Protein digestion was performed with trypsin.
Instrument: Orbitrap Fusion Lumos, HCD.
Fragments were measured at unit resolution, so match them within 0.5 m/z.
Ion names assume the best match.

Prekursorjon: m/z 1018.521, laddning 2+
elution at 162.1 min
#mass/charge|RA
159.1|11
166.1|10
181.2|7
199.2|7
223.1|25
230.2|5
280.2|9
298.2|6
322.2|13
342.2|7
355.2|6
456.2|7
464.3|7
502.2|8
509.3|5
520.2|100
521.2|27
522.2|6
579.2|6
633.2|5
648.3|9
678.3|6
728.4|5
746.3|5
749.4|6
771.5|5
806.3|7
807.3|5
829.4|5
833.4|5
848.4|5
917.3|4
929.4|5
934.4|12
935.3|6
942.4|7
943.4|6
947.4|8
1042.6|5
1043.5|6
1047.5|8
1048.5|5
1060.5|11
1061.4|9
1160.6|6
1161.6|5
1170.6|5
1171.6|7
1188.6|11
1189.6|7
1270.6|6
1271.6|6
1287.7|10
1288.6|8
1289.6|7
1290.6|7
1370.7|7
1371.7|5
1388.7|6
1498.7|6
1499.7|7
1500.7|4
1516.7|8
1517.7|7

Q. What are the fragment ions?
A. 166.1 (y1); 199.2 (a2); 223.1 (y2); 322.2 (y3); 342.2 (b3); 502.2 (y5-H2O); 520.2 (y5); 521.2 (y5 isotope); 633.2 (b6); 648.3 (y6); 728.4 (b7-H2O); 746.3 (b7); 749.4 (y7); 833.4 (b8); 848.4 (y8); 929.4 (b9-H2O); 947.4 (b9); 1042.6 (b10-H2O); 1043.5 (b10-NH3); 1060.5 (b10); 1061.4 (b10 isotope); 1160.6 (a11); 1170.6 (b11-H2O); 1171.6 (b11-NH3); 1188.6 (b11); 1189.6 (b11 isotope); 1270.6 (b12-NH3); 1271.6 (b12-NH3 isotope); 1287.7 (b12); 1288.6 (b12 isotope); 1370.7 (b13-H2O); 1388.7 (b13); 1498.7 (b14-H2O); 1499.7 (b14-NH3); 1500.7 (b14-NH3 isotope); 1516.7 (b14); 1517.7 (b14 isotope)

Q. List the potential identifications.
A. {"LLDFGSLSNLQVTQPTVGM[Oxidation]": 0.99}